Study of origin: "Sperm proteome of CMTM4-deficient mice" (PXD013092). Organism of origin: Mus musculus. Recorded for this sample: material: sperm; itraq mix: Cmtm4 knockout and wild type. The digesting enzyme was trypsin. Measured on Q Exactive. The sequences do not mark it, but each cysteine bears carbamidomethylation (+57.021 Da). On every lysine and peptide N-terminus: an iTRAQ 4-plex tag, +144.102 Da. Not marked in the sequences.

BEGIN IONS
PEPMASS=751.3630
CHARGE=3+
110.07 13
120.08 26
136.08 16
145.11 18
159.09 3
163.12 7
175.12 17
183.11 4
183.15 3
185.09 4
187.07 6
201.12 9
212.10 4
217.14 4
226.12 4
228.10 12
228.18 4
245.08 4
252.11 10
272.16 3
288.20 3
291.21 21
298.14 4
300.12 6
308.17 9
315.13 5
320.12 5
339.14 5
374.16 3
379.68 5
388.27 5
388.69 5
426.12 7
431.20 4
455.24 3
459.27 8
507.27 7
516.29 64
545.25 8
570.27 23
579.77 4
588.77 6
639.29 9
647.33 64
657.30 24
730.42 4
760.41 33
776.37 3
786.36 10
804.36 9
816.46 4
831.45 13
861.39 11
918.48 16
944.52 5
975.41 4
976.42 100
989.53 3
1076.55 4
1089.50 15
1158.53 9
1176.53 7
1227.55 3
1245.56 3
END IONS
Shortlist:
* YFDSFGDLSSASAIMGN(-nh3)AK: 0.70
Assignments:
b7	976.42
y4	516.29
y5	647.33
y6	760.41
Imm-F	120.08
b4	657.30
b3	570.27
y1	291.21
tag ion	145.11
y8	918.48
Imm-Y	136.08
b8	1089.50
y7	831.45
b6	861.39
b5-H2O	786.36
b9-H2O	1158.53
b1	308.17
int(LS)	201.12
b5	804.36
b4-H2O	639.29
y3	459.27
b9	1176.53
int(FGD)	320.12
int(LS-H2O)	183.11
y10	1076.55
a5	776.37
b10-H2O	1245.56
b2	455.24
int(SAI)	272.16
y9	989.53